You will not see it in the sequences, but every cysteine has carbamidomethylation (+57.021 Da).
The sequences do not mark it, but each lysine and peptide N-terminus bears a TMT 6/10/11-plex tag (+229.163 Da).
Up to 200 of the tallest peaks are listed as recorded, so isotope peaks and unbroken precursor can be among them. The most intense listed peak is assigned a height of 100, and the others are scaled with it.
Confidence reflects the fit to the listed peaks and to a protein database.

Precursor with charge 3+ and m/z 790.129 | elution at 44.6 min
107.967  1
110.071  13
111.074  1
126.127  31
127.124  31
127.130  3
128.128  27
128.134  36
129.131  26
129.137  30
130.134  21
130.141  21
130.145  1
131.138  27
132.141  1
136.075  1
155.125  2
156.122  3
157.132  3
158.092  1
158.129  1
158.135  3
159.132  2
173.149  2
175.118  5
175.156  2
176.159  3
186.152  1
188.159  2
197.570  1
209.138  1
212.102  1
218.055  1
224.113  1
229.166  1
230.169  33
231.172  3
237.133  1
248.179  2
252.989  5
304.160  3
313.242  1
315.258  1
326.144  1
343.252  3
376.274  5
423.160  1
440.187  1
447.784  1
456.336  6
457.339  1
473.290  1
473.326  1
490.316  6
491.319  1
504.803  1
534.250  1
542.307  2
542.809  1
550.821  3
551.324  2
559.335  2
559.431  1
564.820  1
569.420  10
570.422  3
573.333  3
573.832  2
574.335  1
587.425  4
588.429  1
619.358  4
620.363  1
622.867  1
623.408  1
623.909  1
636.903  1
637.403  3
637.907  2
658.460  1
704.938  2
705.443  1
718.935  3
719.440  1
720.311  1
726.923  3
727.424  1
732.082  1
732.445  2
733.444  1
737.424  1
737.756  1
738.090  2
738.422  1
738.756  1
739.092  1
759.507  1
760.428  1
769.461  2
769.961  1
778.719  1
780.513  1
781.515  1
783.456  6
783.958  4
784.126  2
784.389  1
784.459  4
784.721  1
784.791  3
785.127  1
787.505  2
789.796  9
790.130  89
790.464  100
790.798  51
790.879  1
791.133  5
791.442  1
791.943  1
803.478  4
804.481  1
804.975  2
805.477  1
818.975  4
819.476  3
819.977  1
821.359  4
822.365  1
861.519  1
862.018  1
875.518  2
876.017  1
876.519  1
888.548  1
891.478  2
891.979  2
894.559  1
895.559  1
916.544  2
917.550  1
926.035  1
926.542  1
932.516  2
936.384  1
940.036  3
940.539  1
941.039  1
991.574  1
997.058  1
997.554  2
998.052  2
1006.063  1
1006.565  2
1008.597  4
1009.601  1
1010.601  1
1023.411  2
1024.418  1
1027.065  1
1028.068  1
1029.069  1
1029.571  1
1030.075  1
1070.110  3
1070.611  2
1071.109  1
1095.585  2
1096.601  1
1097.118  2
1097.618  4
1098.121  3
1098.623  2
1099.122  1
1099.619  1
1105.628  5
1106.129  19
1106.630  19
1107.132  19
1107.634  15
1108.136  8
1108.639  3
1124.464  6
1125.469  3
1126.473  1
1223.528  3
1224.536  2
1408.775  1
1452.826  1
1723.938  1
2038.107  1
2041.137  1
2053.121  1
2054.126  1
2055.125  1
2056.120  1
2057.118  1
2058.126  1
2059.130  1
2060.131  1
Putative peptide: KAEEKYEALENK (99%)
PTMs: only the fixed ones | Share of listed intensity explained: 68% | From protein: Structural maintenance of chromosomes protein 2 (Smc2, Q8CG48) | Location: 768-779 | Precursor neutral mass: 2367.365 Da | Stretches of unproven order: none
Matched peaks: 126.127: reporter | 127.124: reporter | 127.130: reporter | 128.128: reporter | 128.134: reporter | 129.131: reporter | 129.137: reporter | 130.134: reporter | 130.141: reporter | 130.145: reporter | 131.138: reporter | 132.141: reporter M+1 | 136.075: imm(Y) | 230.169: tag ion | 231.172: tag ion M+1 | 376.274: y1 | 473.290: y2-17 | 490.316: y2 | 491.319: y2 M+1 | 559.431: a1 | 587.425: b1 | 588.429: b1 M+1 | 619.358: y3 | 620.363: y3 M+1 | 637.403: b5^2 | 637.907: b5^2 M+1 | 658.460: b2 | 718.935: b6^2 | 719.440: b6^2 M+1 | 726.923: y8^2 | 727.424: y8^2 M+1 | 732.445: y4 | 733.444: y4 M+1 | 759.507: a3 | 783.456: b7^2 | 783.958: b7^2 M+1 | 784.126: parent-18^3 | 784.459: parent-18^3 M+1 | 784.791: parent-18^3 M+2 | 785.127: parent-18^3 M+3 | 787.505: b3 | 790.130: parent^3 | 790.464: parent^3 M+1 | 790.798: parent^3 M+2 | 791.133: parent^3 M+3 | 803.478: y5 | 804.481: y5 M+1 | 805.477: y5 M+2 | 818.975: b8^2 | 819.476: b8^2 M+1 | 819.977: b8^2 M+2 | 875.518: b9^2 | 876.017: b9^2 M+1 | 876.519: b9^2 M+2 | 888.548: a4 | 891.478: y11^2 | 891.979: y11^2 M+1 | 916.544: b4 | 917.550: b4 M+1 | 932.516: y6 | 940.036: b10^2 | 940.539: b10^2 M+1 | 941.039: b10^2 M+2 | 997.058: b11^2 | 997.554: b11^2 M+1 | 998.052: b11^2 M+2 | 1095.585: y7 | 1452.826: y8

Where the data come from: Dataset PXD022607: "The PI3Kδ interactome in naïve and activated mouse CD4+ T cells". The biological material was derived from Mus musculus. Experimental condition: material: CD4+ T cell blasts; extract: streptavidin affinity purification; mixed: p110δ-AviTag vs control pull-down, unstimulated vs TCR-stimulated. Peptides were produced with trypsin as the protease. Instrument: Q Exactive Plus; fragmentation: HCD.